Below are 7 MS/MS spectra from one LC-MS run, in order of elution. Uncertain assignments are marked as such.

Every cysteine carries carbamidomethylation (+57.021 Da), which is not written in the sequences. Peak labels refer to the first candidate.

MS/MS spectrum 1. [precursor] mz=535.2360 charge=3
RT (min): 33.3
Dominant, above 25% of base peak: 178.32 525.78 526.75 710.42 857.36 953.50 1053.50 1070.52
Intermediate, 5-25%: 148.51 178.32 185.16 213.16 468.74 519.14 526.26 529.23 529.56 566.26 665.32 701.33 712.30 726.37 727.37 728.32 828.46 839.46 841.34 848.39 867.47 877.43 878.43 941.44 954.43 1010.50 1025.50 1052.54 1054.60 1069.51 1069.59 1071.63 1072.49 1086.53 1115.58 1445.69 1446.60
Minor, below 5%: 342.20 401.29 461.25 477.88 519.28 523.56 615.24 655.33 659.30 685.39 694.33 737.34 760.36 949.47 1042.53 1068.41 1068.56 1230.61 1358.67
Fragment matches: y13^3 = 477.88; precursor-H2O^3 = 529.23; precursor-NH3^3 = 529.56; y11^2 = 566.26; y12^2 = 659.30; c10 = 1068.41; c14 = 1446.60
Assignment: GDNWDGM(+15.99)TGTAGIHR
Confidence in the match: 0.90
Lower-ranked matches: none close
Backbone bonds with an ion: 5 of 14 | Observed mass: 1602.686 Da | Order not fixed by the main ion series: G1-D2, D5-T10, A11-H14
Likely interfering peptide: VLELTHEND, charge 2, m/z 535.26; its peaks: b2 = 213.16; b3 = 342.20; y5 = 615.24; y6 = 728.32; y7 = 857.36

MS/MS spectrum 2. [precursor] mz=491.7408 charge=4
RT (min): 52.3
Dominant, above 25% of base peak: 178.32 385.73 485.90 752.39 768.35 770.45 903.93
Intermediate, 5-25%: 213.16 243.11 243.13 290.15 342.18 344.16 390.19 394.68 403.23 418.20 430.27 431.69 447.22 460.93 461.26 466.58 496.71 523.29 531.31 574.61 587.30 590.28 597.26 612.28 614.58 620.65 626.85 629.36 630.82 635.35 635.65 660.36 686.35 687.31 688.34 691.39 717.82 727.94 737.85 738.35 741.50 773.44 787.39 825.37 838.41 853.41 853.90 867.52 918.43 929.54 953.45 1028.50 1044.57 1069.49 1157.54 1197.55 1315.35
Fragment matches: b2 = 243.13; c4 = 430.27; c5 = 531.31; y15^3 = 574.61; c10^2 = 587.30; z5 = 590.28; z16^3 = 612.28; c11^2 = 630.82; c6 = 660.36; c12^2 = 688.34; z12^2 = 717.82; c13^2 = 752.39; z13^2 = 768.35; c7 = 773.44; c15^2 = 838.41; z15^2 = 853.41; z15^2 M+1 = 853.90; c16^2 = 903.93; c8 = 929.54; c9 = 1044.57
Assignment: LEGITELRDESDKDGMR
Confidence in the match: 0.99
Lower-ranked matches: none close
Backbone bonds with an ion: 14 of 16 | Observed mass: 1962.934 Da | Order not fixed by the main ion series: G3-I4, D14-G15
Likely interfering peptide: KGDEAWTYTQFK, charge 3, m/z 491.91; its peaks: y4 = 523.29; y5 = 686.35; b6 = 687.31; y6 = 787.39

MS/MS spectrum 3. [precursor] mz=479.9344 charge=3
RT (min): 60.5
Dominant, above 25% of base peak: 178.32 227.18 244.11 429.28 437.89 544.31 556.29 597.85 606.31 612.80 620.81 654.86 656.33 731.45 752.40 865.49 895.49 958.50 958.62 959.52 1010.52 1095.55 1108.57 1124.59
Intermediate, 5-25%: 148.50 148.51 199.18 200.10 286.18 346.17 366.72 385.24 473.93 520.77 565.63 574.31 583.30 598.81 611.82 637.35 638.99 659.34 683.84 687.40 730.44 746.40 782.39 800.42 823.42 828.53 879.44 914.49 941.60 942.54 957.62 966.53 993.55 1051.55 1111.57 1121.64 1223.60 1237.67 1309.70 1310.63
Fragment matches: a2 = 199.18; b2 = 227.18; c4 = 429.28; precursor-H2O^3 = 473.93; c5 = 544.31; z5 = 574.31; y11^2 = 606.31; c12^2 = 654.86; z6 = 687.40; c7 = 752.40; c8 = 865.49; z8 = 895.49; b9-H2O = 958.50; c9 = 993.55; z9 = 1010.52; c10 = 1124.59; c11 = 1237.67
Assignment: IIGQDHALQMIAK
Confidence in the match: 0.98
Lower-ranked matches: none close
Backbone bonds with an ion: 9 of 12 | Observed mass: 1436.781 Da | Order not fixed by the main ion series: G3-Q4, H6-A7

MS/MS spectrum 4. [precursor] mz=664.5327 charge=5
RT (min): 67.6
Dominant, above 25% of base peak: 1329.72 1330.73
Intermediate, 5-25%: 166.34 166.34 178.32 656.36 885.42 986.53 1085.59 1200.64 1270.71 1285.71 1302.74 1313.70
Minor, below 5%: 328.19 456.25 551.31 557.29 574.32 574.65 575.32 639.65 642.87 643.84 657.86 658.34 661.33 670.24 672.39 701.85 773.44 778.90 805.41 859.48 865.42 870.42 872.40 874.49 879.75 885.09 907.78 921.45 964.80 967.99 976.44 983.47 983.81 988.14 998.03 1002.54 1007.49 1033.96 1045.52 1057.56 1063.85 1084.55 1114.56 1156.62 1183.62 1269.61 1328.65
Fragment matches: z7^2 = 328.19; y6-NH3 = 557.29; y6 = 574.32; b19^3 = 639.65; z7+H = 656.36; y15^2 = 701.85; z17^2 = 778.90; b17-NH3^2 = 865.42; c28^3 = 921.45; c30^3 = 983.47; c30^3 M+1 = 983.81; z30^3 = 988.14; z21^2 = 1045.52; c33^3 = 1063.85
Assignment: AAVVNQGGGHANHSLFWAVM(+15.99)SPTGGGKPEGALGK
Confidence in the match: 0.90
Lower-ranked matches: none close
Backbone bonds with an ion: 8 of 33 | Observed mass: 3317.627 Da | Order not fixed by the main ion series: A1-V4, N5-H13, S14-W17, A18-V19, M20-K27, E29-G30, A31-G33
Likely interfering peptide: IDVQTTPLSEVK, charge 2, m/z 665.37; its peaks: b4 = 456.25; b6 = 658.34; y6 = 672.39; y7 = 773.44; y8 = 874.49; y9 = 1002.54; b10 = 1084.55; b11 = 1183.62

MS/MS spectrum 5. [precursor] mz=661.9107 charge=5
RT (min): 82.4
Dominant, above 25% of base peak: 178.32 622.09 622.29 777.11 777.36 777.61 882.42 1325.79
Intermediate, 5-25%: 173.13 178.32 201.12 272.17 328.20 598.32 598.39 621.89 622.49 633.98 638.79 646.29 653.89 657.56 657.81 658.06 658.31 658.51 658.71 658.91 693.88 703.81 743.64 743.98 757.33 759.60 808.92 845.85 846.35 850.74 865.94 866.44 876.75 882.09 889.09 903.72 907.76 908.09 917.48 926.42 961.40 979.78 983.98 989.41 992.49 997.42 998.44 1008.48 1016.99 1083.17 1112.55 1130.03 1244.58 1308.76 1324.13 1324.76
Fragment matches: a2 = 173.13; b2 = 201.12; y2 = 272.17; c6 = 598.39; y28^5 = 621.89; y28^5 M+1 = 622.09; y28^5 M+2 = 622.29; y28^5 M+3 = 622.49; b18^3 = 633.98; y11^2 = 646.29; precursor-H2O^5 = 658.31; precursor-NH3^5 = 658.51; precursor-NH3^5 M+1 = 658.71; precursor-NH3^5 M+2 = 658.91; c13^2 = 693.88; y12^2 = 703.81; z20^3 = 743.64; z20^3 M+1 = 743.98; z7 = 757.33; c15^2 = 808.92; z15^2 = 845.85; z15^2 M+1 = 846.35; c23^3 = 850.74; c16^2 = 865.94; c16^2 M+1 = 866.44; z24^3 = 903.72; c25^3 = 907.76; c25^3 M+1 = 908.09; z18^2 = 989.41; y18^2 = 997.42
Assignment: SIPGILELTHNHGTENDADFAYHNGNTDPR
Confidence in the match: 0.90
Lower-ranked matches: none close
Backbone bonds with an ion: 12 of 29 | Observed mass: 3304.517 Da | Order not fixed by the main ion series: S1-I2, P3-L6, E7-H10, N11-H12, T14-E15, D17-A18, F20-H23, N24-G25, N26-D28, P29-R30

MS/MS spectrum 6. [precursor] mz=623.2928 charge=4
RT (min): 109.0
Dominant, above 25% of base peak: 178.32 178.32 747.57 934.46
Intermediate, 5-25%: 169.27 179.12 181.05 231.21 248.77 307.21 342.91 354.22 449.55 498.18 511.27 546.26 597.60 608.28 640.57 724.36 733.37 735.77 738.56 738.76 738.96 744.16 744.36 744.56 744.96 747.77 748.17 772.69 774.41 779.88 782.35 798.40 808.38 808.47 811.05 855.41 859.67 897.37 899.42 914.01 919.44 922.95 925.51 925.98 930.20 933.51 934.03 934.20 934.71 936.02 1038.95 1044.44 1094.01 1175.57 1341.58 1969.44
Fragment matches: z12^2 = 724.36; z19^3 = 772.69; c7 = 782.35; z14^2 = 855.41; c8 = 897.37; c15^2 = 899.42; c9 = 1044.44; z18^2 = 1094.01
Assignment: TGEWFGSDFYDLKPHM(+15.99)MTIAK
Confidence in the match: 0.50
Lower-ranked matches: TGEWFGSDFYDLKPHMM(+15.99)TIAK (0.40)
Positional isomers that this scan does not fully resolve.
Observed mass: 2489.142 Da

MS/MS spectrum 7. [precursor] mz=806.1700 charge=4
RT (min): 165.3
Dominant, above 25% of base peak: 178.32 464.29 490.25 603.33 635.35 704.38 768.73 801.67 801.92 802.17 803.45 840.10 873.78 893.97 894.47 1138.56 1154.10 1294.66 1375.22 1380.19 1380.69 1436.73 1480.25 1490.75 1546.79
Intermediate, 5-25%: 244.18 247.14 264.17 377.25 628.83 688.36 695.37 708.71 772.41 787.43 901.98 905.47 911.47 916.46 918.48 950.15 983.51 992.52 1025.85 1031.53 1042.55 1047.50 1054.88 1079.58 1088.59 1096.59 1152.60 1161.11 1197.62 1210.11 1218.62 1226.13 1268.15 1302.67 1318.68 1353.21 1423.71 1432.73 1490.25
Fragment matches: z2 = 244.18; b2 = 247.14; c2 = 264.17; c3 = 377.25; c4 = 464.29; y4 = 490.25; y5 = 603.33; b12^2 = 628.83; c6 = 635.35; z6 = 688.36; b19^3 = 695.37; y6 = 704.38; b21^3 = 768.73; c7 = 772.41; z7 = 787.43; precursor-H2O^4 = 801.67; y14^2 = 801.92; y7 = 803.45; b23^3 = 840.10; b24^3 = 873.78; z16^2 = 893.97; z16^2 M+1 = 894.47; y16^2 = 901.98; b25^3 = 911.47; c9 = 916.46; y8 = 918.48; y17^2 = 983.51; y27^3 = 992.52; b28^3 = 1025.85; c28^3 = 1031.53; b19^2 = 1042.55; c10 = 1047.50; c20^2 = 1079.58; z19^2 = 1088.59; y19^2 = 1096.59; y10 = 1138.56; b21^2 = 1152.60; z20^2 = 1154.10; c21^2 = 1161.11; z21^2 = 1197.62; b22^2 = 1210.11; c22^2 = 1218.62; z22^2 = 1226.13; c23^2 = 1268.15; z23^2 = 1294.66; y23^2 = 1302.67; c24^2 = 1318.68; c25^2 = 1375.22; z25^2 = 1380.19; z25^2 M+1 = 1380.69; z26^2 = 1423.71; c26^2 = 1432.73; c13 = 1436.73; z27^2 = 1480.25; c27^2 = 1490.25; c27^2 M+1 = 1490.75; c28^2 = 1546.79
Assignment: FVLSNGHGSMLIYSLLHLTGYDVTIDDLK
Confidence in the match: 0.99
Lower-ranked matches: none close
Backbone bonds with an ion: 21 of 28 | Observed mass: 3220.651 Da | Order not fixed by the main ion series: F1-V2, N5-G6, S14-L15, L16-T19

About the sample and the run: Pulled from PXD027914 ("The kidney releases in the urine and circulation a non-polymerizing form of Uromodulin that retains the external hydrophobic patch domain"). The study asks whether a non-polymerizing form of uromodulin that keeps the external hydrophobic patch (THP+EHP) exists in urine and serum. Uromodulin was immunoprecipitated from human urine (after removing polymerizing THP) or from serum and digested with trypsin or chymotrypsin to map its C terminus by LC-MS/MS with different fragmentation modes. The sample: organism: Homo sapiens; method: Orbitrap Fusion Lumos, trypsin digest, EThcD. Enzyme used for proteolysis: trypsin. The fragmentation method was EThcD.